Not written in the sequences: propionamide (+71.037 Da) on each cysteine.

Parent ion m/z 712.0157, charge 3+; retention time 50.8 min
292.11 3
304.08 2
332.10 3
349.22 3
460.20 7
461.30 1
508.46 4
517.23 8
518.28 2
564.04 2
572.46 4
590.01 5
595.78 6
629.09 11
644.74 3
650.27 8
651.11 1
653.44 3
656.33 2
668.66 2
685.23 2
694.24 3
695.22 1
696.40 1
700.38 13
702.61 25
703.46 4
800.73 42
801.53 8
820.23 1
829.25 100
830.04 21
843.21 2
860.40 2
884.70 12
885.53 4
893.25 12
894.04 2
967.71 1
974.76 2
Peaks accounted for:
- 508.46: y9++
- 572.46: y10++ +Q
- 629.09: y11++ +I
- 702.61: y12++ +F
- 800.73: y14++ +PV
- 829.25: y15++ +G
- 595.78: y16+++ +Q
- 650.27: y17+++ +Y
- 460.20: b4-H2O
- 517.23: b5-H2O
- 893.25: y16++ or b16-H2O++
- 461.30: b4-H2O isotope
- 518.28: b5-H2O isotope
Rank 1: EGYQGPVFIQGDHFQVNAK
Match probability: 99%
Mods: none
Calculated mass: 2133.0280 Da
Precursor error: -1.3 ppm
Matched intensity: 68%
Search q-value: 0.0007
Neutral mass: 2133.025 Da
Order taken from the database: E1-G2, P6-V7, G11-K19

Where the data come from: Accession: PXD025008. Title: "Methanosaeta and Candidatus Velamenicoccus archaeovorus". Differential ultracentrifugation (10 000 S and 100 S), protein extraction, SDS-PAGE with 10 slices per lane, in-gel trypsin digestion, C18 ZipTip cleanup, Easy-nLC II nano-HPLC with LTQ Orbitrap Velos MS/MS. Sample details: run type: fraction series; organism: Methanosaeta and Candidatus Velamenicoccus archaeovorus (enrichment culture); material: cells; medium: methanogenic medium with limonene as carbon source; extract: 10 000 S pellet (10kS cells); fraction: gel slice 02. Peptides were produced with trypsin as the protease. The instrument was LTQ Orbitrap Velos, and the fragmentation method was CID. Fragment m/z values are accurate only to about 0.5.